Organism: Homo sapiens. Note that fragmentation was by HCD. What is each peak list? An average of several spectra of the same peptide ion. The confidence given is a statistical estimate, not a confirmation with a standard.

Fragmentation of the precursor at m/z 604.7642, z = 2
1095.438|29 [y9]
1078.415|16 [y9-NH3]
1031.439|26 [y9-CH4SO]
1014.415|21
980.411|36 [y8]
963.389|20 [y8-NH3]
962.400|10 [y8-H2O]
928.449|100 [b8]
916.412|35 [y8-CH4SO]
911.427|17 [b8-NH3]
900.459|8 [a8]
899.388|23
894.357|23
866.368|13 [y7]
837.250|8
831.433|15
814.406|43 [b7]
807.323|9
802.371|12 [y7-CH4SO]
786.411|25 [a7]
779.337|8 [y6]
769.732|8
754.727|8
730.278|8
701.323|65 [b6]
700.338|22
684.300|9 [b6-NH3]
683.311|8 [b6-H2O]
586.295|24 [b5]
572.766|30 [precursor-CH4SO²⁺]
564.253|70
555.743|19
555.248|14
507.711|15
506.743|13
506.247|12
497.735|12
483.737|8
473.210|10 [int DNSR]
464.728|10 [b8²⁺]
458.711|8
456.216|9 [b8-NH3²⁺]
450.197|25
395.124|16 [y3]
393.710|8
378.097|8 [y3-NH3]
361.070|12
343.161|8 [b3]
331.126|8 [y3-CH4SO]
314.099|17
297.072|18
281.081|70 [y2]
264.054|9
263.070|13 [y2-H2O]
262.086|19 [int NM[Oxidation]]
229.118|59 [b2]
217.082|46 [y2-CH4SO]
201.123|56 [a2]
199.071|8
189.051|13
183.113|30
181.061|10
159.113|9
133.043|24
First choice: LDNSRDLNM[Oxidation]D
Probability correct: 99%
Modified residues: oxidation on M9
Formula: C46H77N15O21S
Theoretical neutral mass: 1207.5139 Da
Share of listed intensity explained: 63%
Order not shown by the fragments: M9-D10